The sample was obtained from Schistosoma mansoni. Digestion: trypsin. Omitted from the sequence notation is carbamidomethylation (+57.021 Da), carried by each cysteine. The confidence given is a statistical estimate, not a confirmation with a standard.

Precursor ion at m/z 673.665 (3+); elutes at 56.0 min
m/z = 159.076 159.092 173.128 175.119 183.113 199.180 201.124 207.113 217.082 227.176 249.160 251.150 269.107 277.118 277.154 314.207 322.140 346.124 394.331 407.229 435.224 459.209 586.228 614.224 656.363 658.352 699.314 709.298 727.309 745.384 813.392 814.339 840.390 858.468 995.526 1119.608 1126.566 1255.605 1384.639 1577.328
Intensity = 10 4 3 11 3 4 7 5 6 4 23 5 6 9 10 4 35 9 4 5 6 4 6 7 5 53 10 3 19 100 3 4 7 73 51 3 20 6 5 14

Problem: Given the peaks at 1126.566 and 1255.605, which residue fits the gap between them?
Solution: The two peaks differ by 129.039; this matches glutamate (E), residue mass 129.043.

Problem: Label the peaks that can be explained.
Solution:
y1 +R: 175.119
y6: 658.352
y7 +S: 745.384
y8 +L: 858.468
y9 +H: 995.526
y10 +M: 1126.566
y11 +E: 1255.605
y12 +E: 1384.639
b2 +SA: 159.076
b3 +Y: 322.140
b4 +L: 435.224
a4: 407.229
internal LS-CO: 173.128
internal LS-H2O: 183.113
internal LL-CO: 199.180
internal LS: 201.124
internal SE: 217.082
internal LL: 227.176
internal YL-CO: 249.160
internal HL: 251.150
internal MH: 269.107
internal YL: 277.154
internal LLS: 314.207
internal SEE: 346.124
internal LSEE: 459.209

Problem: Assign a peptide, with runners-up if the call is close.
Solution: SAYLLSEEMHLSPSGLER [99%]

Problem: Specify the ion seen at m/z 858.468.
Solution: It is y8 at m/z 858.468: the last 8 residues (LSPSGLER), charge 1+.

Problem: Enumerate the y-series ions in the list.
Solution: y1, y6, y7, y8, y9, y10, y11 and y12.

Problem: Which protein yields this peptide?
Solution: Coatomer subunit gamma (G4V6J3), residues 550 to 567.